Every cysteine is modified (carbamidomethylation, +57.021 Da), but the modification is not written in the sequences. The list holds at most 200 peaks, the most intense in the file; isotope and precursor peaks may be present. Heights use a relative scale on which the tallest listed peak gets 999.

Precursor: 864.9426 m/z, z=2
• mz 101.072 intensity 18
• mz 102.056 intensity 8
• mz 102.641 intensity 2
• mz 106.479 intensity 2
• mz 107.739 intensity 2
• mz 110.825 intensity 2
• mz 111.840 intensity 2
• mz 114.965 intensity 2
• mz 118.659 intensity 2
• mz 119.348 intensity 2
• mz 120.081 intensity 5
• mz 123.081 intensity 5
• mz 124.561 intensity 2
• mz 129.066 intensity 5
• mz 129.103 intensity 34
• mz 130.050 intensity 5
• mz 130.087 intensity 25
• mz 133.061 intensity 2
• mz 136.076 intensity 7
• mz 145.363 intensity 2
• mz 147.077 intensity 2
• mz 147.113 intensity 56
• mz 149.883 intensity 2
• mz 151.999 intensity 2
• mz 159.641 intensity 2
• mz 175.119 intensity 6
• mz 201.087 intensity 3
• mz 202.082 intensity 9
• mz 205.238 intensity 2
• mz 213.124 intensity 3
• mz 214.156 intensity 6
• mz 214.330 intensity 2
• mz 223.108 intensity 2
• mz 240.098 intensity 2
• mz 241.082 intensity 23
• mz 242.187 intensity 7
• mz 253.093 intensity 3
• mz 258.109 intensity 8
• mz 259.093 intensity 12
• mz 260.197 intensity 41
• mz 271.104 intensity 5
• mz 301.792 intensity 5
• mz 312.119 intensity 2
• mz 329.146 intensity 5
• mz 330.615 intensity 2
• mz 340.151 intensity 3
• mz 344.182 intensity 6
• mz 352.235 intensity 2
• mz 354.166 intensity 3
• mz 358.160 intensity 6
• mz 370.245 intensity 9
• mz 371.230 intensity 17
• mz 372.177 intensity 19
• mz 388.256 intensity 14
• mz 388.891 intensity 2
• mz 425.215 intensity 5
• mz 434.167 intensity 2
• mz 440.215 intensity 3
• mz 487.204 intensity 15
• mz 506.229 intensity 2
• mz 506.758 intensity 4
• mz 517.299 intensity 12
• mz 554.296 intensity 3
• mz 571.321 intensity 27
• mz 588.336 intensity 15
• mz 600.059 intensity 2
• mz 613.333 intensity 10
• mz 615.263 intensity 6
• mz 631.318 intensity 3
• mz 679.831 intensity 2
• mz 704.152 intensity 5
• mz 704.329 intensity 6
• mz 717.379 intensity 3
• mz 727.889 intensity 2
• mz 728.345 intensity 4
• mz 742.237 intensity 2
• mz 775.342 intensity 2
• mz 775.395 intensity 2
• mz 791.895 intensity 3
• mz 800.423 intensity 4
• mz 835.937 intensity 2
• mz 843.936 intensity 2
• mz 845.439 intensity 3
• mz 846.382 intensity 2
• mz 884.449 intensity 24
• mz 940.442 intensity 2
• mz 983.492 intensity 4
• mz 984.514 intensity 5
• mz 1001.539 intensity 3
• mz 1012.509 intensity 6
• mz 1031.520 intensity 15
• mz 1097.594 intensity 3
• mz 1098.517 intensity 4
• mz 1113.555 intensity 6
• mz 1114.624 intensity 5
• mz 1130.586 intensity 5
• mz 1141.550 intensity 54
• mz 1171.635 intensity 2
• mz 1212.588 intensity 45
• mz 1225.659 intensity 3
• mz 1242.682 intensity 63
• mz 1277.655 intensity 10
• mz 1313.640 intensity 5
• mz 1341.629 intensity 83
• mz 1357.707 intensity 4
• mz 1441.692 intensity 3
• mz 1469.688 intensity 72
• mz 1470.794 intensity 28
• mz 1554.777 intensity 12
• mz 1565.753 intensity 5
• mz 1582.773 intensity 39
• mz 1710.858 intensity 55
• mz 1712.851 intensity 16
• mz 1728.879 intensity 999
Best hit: (ac)-SELDQLRQEAEQLK
Confidence: 99%
Modified residues: acetylation on the N-terminus
Elemental formula: C72H121N21O28
Calculated monoisotopic mass: 1727.8690 Da
Error: +1.0 ppm
Share of listed intensity explained: 86%
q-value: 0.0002
Source protein: Guanine nucleotide-binding protein G(I)/G(S)/G(T) subunit beta-1 (GNB1, P62873)
Protein positions: 2-15
Protein's organism: Homo sapiens
Measured neutral mass: 1727.871 Da
Residues whose order the peaks leave open: none
Peaks accounted for:
mz,ion
101.072,imm Q
102.056,a1
129.103,y1-H2O
130.050,b1
130.087,y1-NH3
147.113,y1
241.082,b2-H2O
242.187,y2-H2O
259.093,b2
260.197,y2
329.146,internal-QEA
340.151,internal-ELD-H2O
344.182,a3
354.166,b3-H2O
358.160,internal-ELD
370.245,y3-H2O
371.230,y3-NH3
372.177,b3
388.256,y3
487.204,b4
506.758,b8++
517.299,y4
588.336,y5
613.333,y10-NH3++
615.263,b5
717.379,y6
728.345,b6
791.895,b13++
800.423,y13++
845.439,y7
884.449,b7
984.514,y8-NH3
1001.539,y8
1012.509,b8
1097.594,y9-NH3
1113.555,a9
1114.624,y9
1141.550,b9
1212.588,b10
1225.659,y10-NH3
1242.682,y10
1313.640,a11
1341.629,b11
1357.707,y11
1441.692,a12
1469.688,b12
1470.794,y12
1554.777,a13
1565.753,b13-NH3
1582.773,b13
1728.879,parent

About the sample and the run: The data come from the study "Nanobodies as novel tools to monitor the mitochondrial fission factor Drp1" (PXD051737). The analysed material came from Homo sapiens. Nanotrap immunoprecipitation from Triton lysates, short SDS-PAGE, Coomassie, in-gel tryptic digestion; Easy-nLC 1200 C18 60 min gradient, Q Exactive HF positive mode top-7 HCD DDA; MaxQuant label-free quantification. The sample: strain: HEK293; material: cell lysate pull-down (bound fraction); extract: nanotrap immunoprecipitation. Proteins were digested with trypsin. Measured on Q Exactive HF. Note that fragments of known charge are reported as if singly charged.